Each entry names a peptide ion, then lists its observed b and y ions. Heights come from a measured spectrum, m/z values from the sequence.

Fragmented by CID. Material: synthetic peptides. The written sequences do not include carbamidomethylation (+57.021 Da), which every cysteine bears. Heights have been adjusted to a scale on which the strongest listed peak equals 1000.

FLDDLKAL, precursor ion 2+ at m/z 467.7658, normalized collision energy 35
[203.139 30][y2] [261.160 280][b2] [331.234 40][y3] [376.187 60][b3] [394.232 10][y7++] [402.219 30][b7++] [444.318 100][y4] [491.214 40][b4]
[559.345 80][y5] [604.298 40][b5] [674.372 1000][y6] [732.393 50][b6] [787.456 50][y7] [803.430 90][b7]

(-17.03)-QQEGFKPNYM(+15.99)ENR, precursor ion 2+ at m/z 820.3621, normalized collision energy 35
[240.098 70][b2] [289.162 50][y2] [369.140 30][b3] [418.204 20][y3] [426.162 280][b4] [534.251 70][y8++] [565.240 30][y4] [573.230 70][b5]
[607.785 10][y9++] [636.296 110][y10++] [701.325 20][b6] [728.303 30][y5] [798.378 30][b7] [842.346 30][y6] [912.421 20][b8] [939.399 1000][y7]
[1067.494 120][y8] [1075.484 10][b9] [1351.562 30][b11]

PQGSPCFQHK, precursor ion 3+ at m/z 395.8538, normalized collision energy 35
[147.113 164][y1] [226.119 364][b2] [280.153 127][y4++] [283.140 55][b3] [284.172 164][y2] [360.168 109][y5++] [370.172 455][b4] [408.695 891][y6++]
[412.230 182][y3] [452.211 91][y7++] [467.225 309][b5] [480.721 1000][y8++] [520.224 527][b9++] [544.751 491][y9++] [559.299 764][y4] [627.255 164][b6]
[719.329 91][y5] [816.382 91][y6] [902.383 73][b8] [903.414 18][y7]

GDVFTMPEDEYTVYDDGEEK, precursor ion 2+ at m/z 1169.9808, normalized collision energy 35
[462.219 30][y4] [520.240 20][b5] [577.246 40][y5] [651.281 120][b6] [692.273 60][y6] [844.844 80][y14++] [855.337 320][y7] [910.364 60][y15++]
[954.405 70][y8] [960.888 10][y16++] [1034.422 80][y17++] [1055.453 110][y9] [1083.957 20][y18++] [1121.446 20][b10] [1218.516 70][y10] [1284.509 30][b11]
[1347.559 40][y11] [1385.557 20][b12] [1462.586 40][y12] [1484.625 80][b13] [1591.628 20][y13] [1647.688 20][b14] [1688.681 1000][y14] [1762.715 20][b15]
[1819.721 100][y15] [1877.742 20][b16] [1920.769 50][y16]

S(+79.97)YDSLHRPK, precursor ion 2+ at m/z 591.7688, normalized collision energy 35
[244.166 220][y2] [269.166 10][y4++] [325.708 40][y5++] [331.069 90][b2] [369.224 340][y6++] [400.267 310][y3] [426.738 430][y7++] [446.096 100][b3]
[470.190 50][b7++] [508.270 1000][y8++] [533.128 120][b4] [537.326 340][y4] [646.212 10][b5] [650.410 120][y5] [737.442 400][y6] [783.271 180][b6]
[852.469 30][y7] [939.372 300][b7] [1036.425 10][b8]

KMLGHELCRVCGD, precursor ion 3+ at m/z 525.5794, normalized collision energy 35
[191.066 49][y2] [215.628 49][b4++] [260.143 24][b2] [284.157 24][b5++] [348.679 98][b6++] [351.097 122][y3] [383.652 12][y6++] [405.221 73][b7++]
[430.248 24][b4] [440.194 49][y7++] [450.165 37][y4] [485.236 24][b8++] [504.716 37][y8++] [563.286 85][b9++] [567.307 110][b5] [573.245 85][y9++]
[601.756 98][y10++] [606.266 73][y5] [612.821 134][b10++] [658.298 402][y11++] [692.836 98][b11++] [696.350 37][b6] [721.347 159][b12++] [723.818 1000][y12++]
[766.297 268][y6] [879.381 183][y7] [1008.424 85][y8]

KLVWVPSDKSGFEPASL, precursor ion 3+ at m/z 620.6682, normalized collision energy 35
[219.134 90][y2] [341.255 10][b3] [387.224 230][y4] [516.266 50][y5] [527.334 50][b4] [569.275 20][y11++] [570.824 160][b10++] [599.335 100][b11++]
[626.402 110][b5] [672.869 140][b12++] [720.356 10][y7] [737.390 980][b13++] [785.917 30][b14++] [807.388 40][y8] [809.909 10][y15++] [821.435 990][b15++]
[864.951 1000][b16++] [866.451 380][y16++] [925.514 20][b8]

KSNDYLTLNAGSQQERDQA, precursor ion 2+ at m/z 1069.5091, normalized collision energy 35
[330.177 10][b3] [445.204 210][b4] [489.242 130][y4] [545.250 10][y10++] [589.296 10][b11++] [608.267 60][b5] [618.284 90][y5] [658.813 30][y12++]
[721.352 170][b6] [746.343 110][y6] [760.871 30][b14++] [822.399 90][b7] [847.411 10][y15++] [874.401 100][y7] [903.442 130][b16++] [904.924 20][y16++]
[935.483 240][b8] [961.433 1000][y8] [1005.462 100][y18++] [1018.455 610][y9] [1024.985 270][b18++] [1049.526 110][b9] [1089.492 480][y10] [1120.563 120][b10]
[1177.585 40][b11] [1203.535 900][y11] [1264.617 30][b12] [1316.619 490][y12] [1392.675 50][b13] [1417.667 760][y13] [1520.734 50][b14] [1530.751 260][y14]
[1649.777 70][b15] [1693.814 480][y15] [1808.841 40][y16] [1920.905 10][b17] [1922.884 30][y17]

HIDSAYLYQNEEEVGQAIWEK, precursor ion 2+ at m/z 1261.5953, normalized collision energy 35
[366.177 12][b3] [453.209 24][b4] [462.235 301][y3] [524.246 72][b5] [575.319 133][y4] [646.356 217][y5] [659.320 96][y11++] [667.804 12][b11++]
[687.310 325][b6] [774.414 48][y6] [796.847 24][b13++] [800.394 554][b7] [831.436 735][y7] [846.381 24][b14++] [861.902 12][y14++] [874.892 12][b15++]
[918.444 24][y15++] [930.504 398][y8] [938.921 24][b16++] [963.457 566][b8] [974.440 133][b17++] [1030.982 48][b18++] [1059.547 482][y9] [1091.516 385][b9]
[1124.021 133][b19++] [1188.589 566][y10] [1193.066 36][y20++] [1205.559 205][b10] [1317.632 217][y11] [1334.601 253][b11] [1431.675 590][y12] [1463.644 289][b12]
[1559.734 422][y13] [1592.686 410][b13] [1691.755 952][b14] [1722.797 1000][y14] [1748.776 108][b15] [1835.881 482][y15] [1876.835 253][b16] [1947.872 193][b17]
[1998.944 301][y16]